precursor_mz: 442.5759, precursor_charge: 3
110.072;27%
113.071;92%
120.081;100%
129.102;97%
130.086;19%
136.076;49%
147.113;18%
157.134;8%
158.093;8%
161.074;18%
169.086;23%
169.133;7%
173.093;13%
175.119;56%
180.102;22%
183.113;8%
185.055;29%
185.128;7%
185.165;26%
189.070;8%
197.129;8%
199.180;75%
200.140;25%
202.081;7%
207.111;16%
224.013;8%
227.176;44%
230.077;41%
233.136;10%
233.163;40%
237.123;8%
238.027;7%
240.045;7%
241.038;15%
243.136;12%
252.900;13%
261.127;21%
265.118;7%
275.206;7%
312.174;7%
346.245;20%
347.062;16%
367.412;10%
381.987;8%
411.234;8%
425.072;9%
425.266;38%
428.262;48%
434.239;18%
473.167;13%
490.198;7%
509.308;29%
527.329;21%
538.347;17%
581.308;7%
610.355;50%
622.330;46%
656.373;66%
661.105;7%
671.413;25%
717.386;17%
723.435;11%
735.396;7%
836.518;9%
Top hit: DNLM(ox)LITYAKK 0.99
Mods: oxidation on M4
Error: -0.2 ppm
Share of listed intensity explained: 25%
Backbone bonds with an ion: 8 of 10
Organism: Brachypodium distachyon
Observed mass: 1324.706 Da
Interpreted peaks: 129.102 [y1-18], 130.086 [y1-17], 136.076 [imm Y], 147.113 [y1], 202.081 [a2], 230.077 [b2], 275.206 [y2], 346.245 [y3], 473.167 [b4-17], 490.198 [b4], 509.308 [y4], 581.308 [b10-18^2], 610.355 [y5], 723.435 [y6], 836.518 [y7]

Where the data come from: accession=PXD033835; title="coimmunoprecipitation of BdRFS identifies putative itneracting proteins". Sample origin: Brachypodium distachyon. Experimental condition: material: leaf; health: healthy; extract: co-immunoprecipitation eluate, in-gel trypsin digest. Protease used: trypsin. The peptides were measured on Q Exactive HF. Charge deconvolution was applied to those fragments whose charge was readable.